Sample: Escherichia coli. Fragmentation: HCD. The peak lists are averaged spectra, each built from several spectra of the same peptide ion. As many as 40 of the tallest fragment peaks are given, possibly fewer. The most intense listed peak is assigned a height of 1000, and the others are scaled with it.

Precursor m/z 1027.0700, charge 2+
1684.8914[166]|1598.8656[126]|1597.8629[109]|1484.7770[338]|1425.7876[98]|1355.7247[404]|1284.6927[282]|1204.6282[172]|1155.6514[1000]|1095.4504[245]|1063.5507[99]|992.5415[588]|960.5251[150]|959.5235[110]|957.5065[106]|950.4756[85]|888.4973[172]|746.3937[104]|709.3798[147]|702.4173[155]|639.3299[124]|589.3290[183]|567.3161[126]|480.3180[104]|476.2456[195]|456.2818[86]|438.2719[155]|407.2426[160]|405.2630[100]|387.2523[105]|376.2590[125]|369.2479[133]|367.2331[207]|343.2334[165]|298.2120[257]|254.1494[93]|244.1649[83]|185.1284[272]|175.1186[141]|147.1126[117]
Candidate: LALASLEAEPVAWLLSGGGAK (confidence 99%)
Molecular formula: C94H153N23O28; Backbone bonds with an ion: 14 of 20; Order taken from the database: L1-A2, P10-V11, S16-A20
Peak annotations: 147.1126: y1, 476.2456: y6, 589.3290: y7, 702.4173: y8, 888.4973: y9, 959.5235: y10, 1155.6514: y12, 1284.6927: y13, 1355.7247: y14, 1484.7770: y15, 1597.8629: y16, 1684.8914: y17, 185.1284: b2, 298.2120: b3, 369.2479: b4, 456.2818: b5, 438.2719: b5-H2O, 1598.8656: y16 isotope